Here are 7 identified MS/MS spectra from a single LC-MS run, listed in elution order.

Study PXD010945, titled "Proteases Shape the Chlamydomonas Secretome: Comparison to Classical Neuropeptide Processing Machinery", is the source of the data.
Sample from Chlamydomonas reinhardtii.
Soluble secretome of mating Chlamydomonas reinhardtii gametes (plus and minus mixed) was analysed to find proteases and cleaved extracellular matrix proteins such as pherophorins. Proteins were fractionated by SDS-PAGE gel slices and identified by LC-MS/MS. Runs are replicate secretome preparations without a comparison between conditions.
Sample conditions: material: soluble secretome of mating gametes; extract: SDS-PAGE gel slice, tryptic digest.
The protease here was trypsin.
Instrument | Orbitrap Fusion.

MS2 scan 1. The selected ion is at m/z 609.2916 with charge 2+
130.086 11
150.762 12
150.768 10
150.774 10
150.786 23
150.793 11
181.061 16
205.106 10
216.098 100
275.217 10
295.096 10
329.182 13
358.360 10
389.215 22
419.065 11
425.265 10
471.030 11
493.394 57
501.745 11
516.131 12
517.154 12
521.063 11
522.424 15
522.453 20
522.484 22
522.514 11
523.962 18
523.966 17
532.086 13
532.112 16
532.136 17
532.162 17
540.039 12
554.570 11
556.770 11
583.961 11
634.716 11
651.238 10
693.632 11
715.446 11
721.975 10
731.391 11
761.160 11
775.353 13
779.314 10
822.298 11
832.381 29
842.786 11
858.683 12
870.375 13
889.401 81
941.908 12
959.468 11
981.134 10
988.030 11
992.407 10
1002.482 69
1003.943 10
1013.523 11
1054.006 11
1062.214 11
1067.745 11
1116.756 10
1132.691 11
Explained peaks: y4 at 389.215, y8 at 775.353, y9 +G at 832.381, y10 +G at 889.401, y11 +I at 1002.482, y11²⁺ at 501.745, b2 +SQ at 216.098, b3 +I at 329.182, y1-NH3 at 130.086, y12-H2O²⁺ at 556.770
Suggested sequence: SQIGGGEAEGQGK
Chance of being right: 0.90
Formula: C48H80N16O21 | Calculated mass: 1216.5684 Da | Bond coverage: 5 of 12 | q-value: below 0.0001 | Neutral mass: 1216.569 Da

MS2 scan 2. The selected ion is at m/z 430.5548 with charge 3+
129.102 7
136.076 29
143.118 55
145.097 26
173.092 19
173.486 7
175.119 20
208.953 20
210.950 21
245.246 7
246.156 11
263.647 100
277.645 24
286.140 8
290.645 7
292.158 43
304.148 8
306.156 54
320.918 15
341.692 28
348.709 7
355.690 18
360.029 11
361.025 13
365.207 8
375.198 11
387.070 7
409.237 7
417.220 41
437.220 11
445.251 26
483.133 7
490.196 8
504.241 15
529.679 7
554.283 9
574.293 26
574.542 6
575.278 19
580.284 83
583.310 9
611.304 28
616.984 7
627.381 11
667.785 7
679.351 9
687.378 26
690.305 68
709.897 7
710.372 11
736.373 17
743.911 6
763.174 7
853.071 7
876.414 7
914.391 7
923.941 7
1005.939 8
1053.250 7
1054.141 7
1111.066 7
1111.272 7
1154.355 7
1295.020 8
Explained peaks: y1 +R at 175.119, y2 +A at 246.156, y5 +YGN at 580.284, y5²⁺ at 290.645, y6 +V at 679.351, y7 +G at 736.373, b3 +YRP at 417.220, b4 +H at 554.283, b4²⁺ at 277.645, b5 +G at 611.304, b5²⁺ at 306.156, b6 +V at 710.372, b6²⁺ at 355.690, b7²⁺ +Y at 437.220, a5 at 583.310, immonium Y at 136.076
Suggested sequence: YRPHGVYGNAR
Chance of being right: 0.99
Formula: C57H84N20O15 | Calculated mass: 1288.6425 Da | Bond coverage: 7 of 10 | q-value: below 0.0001 | Neutral mass: 1288.643 Da

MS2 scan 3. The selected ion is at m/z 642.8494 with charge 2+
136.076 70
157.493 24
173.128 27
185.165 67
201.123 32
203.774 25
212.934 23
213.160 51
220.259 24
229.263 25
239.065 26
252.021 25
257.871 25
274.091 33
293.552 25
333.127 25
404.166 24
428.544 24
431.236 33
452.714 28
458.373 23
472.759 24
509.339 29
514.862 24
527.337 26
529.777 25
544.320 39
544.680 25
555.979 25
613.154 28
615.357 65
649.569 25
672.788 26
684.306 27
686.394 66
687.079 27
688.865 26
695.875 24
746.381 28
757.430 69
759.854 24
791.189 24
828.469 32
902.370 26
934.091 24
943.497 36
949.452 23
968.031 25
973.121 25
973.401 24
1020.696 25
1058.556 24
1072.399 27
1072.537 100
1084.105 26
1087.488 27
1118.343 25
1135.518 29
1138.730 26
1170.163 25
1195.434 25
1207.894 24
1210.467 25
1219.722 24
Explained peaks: y4 at 431.236, y5 +L at 544.320, y6 +A at 615.357, y7 +A at 686.394, y8 +A at 757.430, y9 +A at 828.469, y10 +D at 943.497, y11 +E at 1072.537, b2 +LV at 213.160, a2 at 185.165
Suggested sequence: LVEDAAAALAANR
Chance of being right: 0.99
Formula: C54H93N17O19 | Calculated mass: 1283.6834 Da | Bond coverage: 8 of 12 | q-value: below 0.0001 | Neutral mass: 1283.684 Da

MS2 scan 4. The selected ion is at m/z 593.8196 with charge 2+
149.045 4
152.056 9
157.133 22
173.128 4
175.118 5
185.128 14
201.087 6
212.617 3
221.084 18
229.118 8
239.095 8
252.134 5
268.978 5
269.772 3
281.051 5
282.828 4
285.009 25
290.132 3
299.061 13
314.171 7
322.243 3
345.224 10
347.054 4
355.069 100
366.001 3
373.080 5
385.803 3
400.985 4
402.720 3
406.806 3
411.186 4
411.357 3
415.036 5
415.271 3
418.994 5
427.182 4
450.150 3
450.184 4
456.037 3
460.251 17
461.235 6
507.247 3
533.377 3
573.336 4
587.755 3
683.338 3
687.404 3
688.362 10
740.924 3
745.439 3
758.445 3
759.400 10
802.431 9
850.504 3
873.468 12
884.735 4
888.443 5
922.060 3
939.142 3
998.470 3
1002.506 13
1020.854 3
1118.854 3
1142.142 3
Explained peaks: y4 at 461.235, y6 +LL at 687.404, y7 +D at 802.431, y8 +A at 873.468, y9 +E at 1002.506, b2 +AL at 185.128, b3 +E at 314.171, a2 at 157.133
Suggested sequence: ALEADLLADQK
Chance of being right: 0.99
Formula: C51H87N13O19 | Calculated mass: 1185.6241 Da | Bond coverage: 5 of 10 | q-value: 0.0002 | Neutral mass: 1185.625 Da

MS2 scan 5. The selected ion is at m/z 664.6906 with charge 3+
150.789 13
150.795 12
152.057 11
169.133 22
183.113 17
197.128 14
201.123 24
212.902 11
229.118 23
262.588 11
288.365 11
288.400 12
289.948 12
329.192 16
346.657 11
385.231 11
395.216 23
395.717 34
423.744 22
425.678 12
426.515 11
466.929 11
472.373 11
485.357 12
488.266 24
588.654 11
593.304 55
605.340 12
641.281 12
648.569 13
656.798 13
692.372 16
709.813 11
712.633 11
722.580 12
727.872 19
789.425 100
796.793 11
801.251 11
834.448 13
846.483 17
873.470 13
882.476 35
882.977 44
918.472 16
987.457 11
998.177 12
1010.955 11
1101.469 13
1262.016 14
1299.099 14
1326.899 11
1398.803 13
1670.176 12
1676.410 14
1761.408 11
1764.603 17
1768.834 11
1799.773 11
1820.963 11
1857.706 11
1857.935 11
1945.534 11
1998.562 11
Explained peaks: y3 +GPR at 329.192, y5 +YT at 593.304, y6 +V at 692.372, y7 +P at 789.425, y7²⁺ at 395.216, y8 +E at 918.472, y13²⁺ at 727.872, y16²⁺ +PVI at 882.476, y16³⁺ at 588.654, b2 +LD at 229.118, y16-H2O²⁺ at 873.470, a2 at 201.123, PVIHGT internal at 605.340, y16²⁺ M+1 at 882.977
Suggested sequence: LDPVIHGTLQEPVYTGPR
Chance of being right: 0.90
Formula: C90H142N24O27 | Calculated mass: 1991.0476 Da | Bond coverage: 7 of 17 | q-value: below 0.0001 | Neutral mass: 1991.050 Da

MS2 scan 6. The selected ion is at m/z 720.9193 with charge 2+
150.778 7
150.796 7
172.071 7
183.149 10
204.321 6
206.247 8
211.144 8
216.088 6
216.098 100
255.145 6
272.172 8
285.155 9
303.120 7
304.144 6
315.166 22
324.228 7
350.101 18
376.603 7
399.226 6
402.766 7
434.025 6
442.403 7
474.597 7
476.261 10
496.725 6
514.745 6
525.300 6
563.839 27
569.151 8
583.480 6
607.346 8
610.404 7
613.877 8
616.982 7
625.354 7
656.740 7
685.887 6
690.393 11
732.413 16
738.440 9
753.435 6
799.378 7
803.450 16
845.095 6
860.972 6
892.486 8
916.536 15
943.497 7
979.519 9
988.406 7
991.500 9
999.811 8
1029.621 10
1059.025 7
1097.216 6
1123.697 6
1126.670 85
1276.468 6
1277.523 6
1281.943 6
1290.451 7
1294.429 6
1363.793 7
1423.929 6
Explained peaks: y6 at 732.413, y7 +A at 803.450, y8 +L at 916.536, y9 +L at 1029.621, y10 +P at 1126.670, y10²⁺ at 563.839, b2 +TN at 216.098, b3 +V at 315.166, b5 +PL at 525.300, PL-CO internal at 183.149, PL internal at 211.144, PLL internal at 324.228, PLLATE internal at 625.354
Suggested sequence: TNVPLLATEIIEK
Chance of being right: 0.99
Formula: C65H113N15O21 | Calculated mass: 1439.8235 Da | Bond coverage: 6 of 12 | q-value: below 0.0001 | Neutral mass: 1439.824 Da

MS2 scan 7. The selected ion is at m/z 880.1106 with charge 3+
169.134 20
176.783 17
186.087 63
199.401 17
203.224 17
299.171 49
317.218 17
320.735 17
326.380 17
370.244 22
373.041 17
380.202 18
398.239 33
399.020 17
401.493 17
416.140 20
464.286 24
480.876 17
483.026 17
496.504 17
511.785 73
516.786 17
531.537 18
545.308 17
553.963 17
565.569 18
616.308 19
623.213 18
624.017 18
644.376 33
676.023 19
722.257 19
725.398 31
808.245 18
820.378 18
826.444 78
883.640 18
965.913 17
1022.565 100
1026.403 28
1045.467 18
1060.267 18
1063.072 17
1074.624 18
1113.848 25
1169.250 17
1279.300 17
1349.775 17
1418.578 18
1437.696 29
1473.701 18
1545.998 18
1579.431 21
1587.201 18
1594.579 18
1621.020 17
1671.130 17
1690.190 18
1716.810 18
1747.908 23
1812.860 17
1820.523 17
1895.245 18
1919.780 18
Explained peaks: y3 +GLK at 317.218, y4 +F at 464.286, y6 +NF at 725.398, y7 +T at 826.444, y9 +PV at 1022.565, y9²⁺ at 511.785, y14 at 1437.696, b2 +GQ at 186.087, b3 +L at 299.171, b4 +V at 398.239, b5 +F at 545.308, b6 +V at 644.376, b18 at 1812.860, a4 at 370.244, NEGD internal at 416.140
Suggested sequence: GQLVFVTVNNEGDGADPVTNFFGLK
Chance of being right: 0.90
Formula: C119H180N30O38 | Calculated mass: 2637.3075 Da | Bond coverage: 11 of 24 | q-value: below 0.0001 | Neutral mass: 2637.310 Da